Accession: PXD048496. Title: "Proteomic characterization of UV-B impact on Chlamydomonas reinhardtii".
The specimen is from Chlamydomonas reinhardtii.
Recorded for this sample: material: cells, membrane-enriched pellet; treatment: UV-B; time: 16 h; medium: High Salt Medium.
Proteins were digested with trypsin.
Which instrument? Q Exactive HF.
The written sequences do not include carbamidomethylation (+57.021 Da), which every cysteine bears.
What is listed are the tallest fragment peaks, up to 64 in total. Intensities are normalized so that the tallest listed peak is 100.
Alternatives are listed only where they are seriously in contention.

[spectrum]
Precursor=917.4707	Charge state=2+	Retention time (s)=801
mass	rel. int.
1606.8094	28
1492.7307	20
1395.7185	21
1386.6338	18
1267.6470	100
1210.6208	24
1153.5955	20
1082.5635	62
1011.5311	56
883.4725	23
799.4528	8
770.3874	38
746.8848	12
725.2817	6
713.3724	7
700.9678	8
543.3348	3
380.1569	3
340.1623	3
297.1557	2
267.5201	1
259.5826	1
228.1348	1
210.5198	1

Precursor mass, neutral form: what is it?
(m/z − 1.00728) × 2 = 1832.927 Da.

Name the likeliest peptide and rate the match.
{"VQGGPGAGGAAGAIGGGQQAPR": "confident, 99%"}

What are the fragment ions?
b2 at 228.13, internal QAP at 297.16, internal QGGP at 340.16, y7 at 713.37, y18^2+ at 746.88, y8 at 770.39, y9 at 883.47, y11 at 1011.53, y12 at 1082.56, y13 at 1153.60, y14 at 1210.62, y15 at 1267.65, y17 at 1395.72, y20 at 1606.81

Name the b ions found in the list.
b2.

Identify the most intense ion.
m/z 1267.6470 is assigned as y15, that is, the last 15 residues (GGAAGAIGGGQQAPR), charge 1+.

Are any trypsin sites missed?
There are none.